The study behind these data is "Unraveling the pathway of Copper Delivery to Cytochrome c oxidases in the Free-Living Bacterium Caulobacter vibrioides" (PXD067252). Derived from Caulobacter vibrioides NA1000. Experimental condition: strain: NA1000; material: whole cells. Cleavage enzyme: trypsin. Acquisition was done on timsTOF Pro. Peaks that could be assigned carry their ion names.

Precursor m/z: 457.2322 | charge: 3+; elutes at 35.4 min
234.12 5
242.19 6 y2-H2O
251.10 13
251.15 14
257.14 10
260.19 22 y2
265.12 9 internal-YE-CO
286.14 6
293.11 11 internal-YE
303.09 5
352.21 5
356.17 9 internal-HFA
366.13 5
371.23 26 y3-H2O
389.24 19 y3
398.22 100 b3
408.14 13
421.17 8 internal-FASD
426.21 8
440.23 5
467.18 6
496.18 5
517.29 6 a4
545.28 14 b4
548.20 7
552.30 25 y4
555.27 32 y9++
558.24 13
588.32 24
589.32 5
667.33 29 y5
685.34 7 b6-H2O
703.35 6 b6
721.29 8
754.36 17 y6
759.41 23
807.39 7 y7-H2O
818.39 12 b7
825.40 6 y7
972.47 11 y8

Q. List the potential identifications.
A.
1. FLHFASDYEIK, 0.99

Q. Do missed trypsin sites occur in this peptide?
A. Missed sites: 0.

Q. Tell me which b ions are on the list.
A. b3, b4, b6 and b7.

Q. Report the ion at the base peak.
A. Identity of m/z 398.22: b3 - the first 3 residues (FLH), charge 1+.